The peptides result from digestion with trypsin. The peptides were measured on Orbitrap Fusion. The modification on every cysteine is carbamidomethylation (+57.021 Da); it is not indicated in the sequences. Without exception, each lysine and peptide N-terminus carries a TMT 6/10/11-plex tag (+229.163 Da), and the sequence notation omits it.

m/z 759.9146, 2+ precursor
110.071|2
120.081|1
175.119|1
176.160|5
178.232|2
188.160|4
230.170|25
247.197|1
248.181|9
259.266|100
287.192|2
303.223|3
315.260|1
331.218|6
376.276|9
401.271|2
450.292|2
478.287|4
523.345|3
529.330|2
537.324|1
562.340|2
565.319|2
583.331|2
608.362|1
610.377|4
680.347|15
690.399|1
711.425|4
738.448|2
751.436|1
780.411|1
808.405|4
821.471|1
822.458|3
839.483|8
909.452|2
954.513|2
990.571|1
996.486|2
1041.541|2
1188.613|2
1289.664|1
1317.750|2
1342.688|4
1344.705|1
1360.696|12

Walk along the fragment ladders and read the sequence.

With m/z 759.9146 and charge 2+, the precursor has a neutral mass of 1517.815 Da.

Beginning at water plus a proton (19.018), read the y ions from the C-terminus:
y1 376.276: +357.258 = K(+229.16)
y2 523.345: +147.069 = F
y3 610.377: +87.032 = S
y4 711.425: +101.048 = T
y5 839.483: +128.058 = Q
y6 954.513: +115.030 = maybe D
y7 1041.541: +87.028 = S
y8 1188.613: +147.072 = F
Last y ion to MH+: 330.21 = T with the terminal +229.16

Reading from the N-terminal end, the b series starts at a proton (1.007):
b1 331.218: +330.211 = T with the terminal +229.16
b2 478.287: +147.069 = F
b3 565.319: +87.032 = S
b4 680.347: +115.028 = maybe D
b5 808.405: +128.058 = Q
b6 909.452: +101.047 = T
b7 996.486: +87.034 = S
From: last b ion; to: whole peptide (MH+ - H2O); difference: 504.33 = a gap that may be F + K(+229.16) (this step gives no order)

These singly charged ions give only part of the sequence: TFS[gap 115.028]QTSFK.

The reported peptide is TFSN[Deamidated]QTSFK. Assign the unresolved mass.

115.028 = N[Deamidated] (calculated 115.027)
Peptide mass: 1517.813 Da (calculated).

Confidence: very high
Ions assigned: 120.081 [immonium F], 230.170 [intact tag], 303.223 [a1], 331.218 [b1], 376.276 [y1], 450.292 [a2], 478.287 [b2], 523.345 [y2], 537.324 [a3], 565.319 [b3], 610.377 [y3], 680.347 [b4], 711.425 [y4], 780.411 [a5], 808.405 [b5], 821.471 [y5-18], 822.458 [y5-17], 839.483 [y5], 909.452 [b6], 954.513 [y6], 996.486 [b7], 1041.541 [y7], 1188.613 [y8]